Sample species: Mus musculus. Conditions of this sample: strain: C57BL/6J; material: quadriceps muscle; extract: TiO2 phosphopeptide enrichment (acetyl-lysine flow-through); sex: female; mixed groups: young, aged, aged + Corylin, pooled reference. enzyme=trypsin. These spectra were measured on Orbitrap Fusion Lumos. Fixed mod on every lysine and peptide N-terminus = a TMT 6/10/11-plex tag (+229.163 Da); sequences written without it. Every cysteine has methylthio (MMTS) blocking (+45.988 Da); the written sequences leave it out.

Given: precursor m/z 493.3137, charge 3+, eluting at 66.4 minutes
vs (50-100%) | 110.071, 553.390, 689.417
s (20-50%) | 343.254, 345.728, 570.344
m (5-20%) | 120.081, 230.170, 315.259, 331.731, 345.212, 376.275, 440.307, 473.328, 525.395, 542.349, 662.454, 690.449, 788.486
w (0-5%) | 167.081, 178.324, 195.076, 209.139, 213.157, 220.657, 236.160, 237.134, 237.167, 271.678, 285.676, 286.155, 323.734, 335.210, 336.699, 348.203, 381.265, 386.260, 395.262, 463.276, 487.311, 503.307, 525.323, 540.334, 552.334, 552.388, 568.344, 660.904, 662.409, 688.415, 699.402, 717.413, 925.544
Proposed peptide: IPLHVFS[Dehydrated]PK
Confidence: 0.90
Modified residues: dehydration on S7 | Molecular formula: C67[13C]8H118N14[15N]2O14 | Mass error: -2.0 ppm | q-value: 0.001 | Neutral mass: 1476.919 Da | Residues whose order the peaks leave open: none
What each peak is:
- 110.071: immonium H
- 120.081: immonium F
- 167.081: S[Dehydrated]P internal
- 209.139: HV-CO internal
- 230.170: tag ion
- 237.134: HV internal
- 237.167: y2^2
- 271.678: y3^2
- 315.259: a1
- 336.699: y4-NH3^2
- 343.254: b1
- 345.212: y4^2
- 345.728: b4^2
- 348.203: PLH internal
- 376.275: y1
- 386.260: b5-H2O^2
- 395.262: b5^2
- 440.307: b2
- 463.276: y6^2
- 473.328: y2
- 487.311: precursor-H2O^3
- 503.307: b7^2
- 525.323: y3-NH3
- 525.395: a3
- 542.349: y3
- 553.390: b3
- 568.344: y8^2
- 662.454: a4
- 689.417: y4
- 690.449: b4
- 788.486: y5
- 925.544: y6